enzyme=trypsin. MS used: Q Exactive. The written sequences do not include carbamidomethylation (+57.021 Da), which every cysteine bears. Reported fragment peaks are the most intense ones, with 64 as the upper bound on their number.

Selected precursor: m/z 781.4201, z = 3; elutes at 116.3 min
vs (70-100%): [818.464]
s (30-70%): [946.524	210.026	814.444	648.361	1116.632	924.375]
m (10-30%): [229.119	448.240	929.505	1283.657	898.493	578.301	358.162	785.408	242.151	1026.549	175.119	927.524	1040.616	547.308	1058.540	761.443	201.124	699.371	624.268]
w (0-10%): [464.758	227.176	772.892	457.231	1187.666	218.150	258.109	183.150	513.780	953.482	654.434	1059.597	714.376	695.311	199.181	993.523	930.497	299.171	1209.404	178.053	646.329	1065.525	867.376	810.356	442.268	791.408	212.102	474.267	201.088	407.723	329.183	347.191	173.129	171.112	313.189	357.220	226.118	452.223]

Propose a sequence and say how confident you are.
- LDEVKEALQEAGLQGITVTEAK | 99%

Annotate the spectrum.
171.112 is internal GL, 201.088 is internal EA, 201.124 is a2, 218.150 is y2, 229.119 is b2, 242.151 is internal LQ, 258.109 is internal QE, 299.171 is internal GLQ, 313.189 is internal ALQ, 329.183 is y3-18, 347.191 is y3, 358.162 is b3, 442.268 is internal KEAL, 448.240 is y4, 457.231 is b4, 464.758 is y9-18(2+), 513.780 is b9(2+), 547.308 is y5, 578.301 is b10(2+), 648.361 is y6, 714.376 is b6, 761.443 is y7, 785.408 is b7, 791.408 is b15(2+), 818.464 is y8, 898.493 is b8, 929.505 is y9-17, 946.524 is y9, 1026.549 is b9, 1059.597 is y10, 1116.632 is y11, 1187.666 is y12, 1283.657 is b12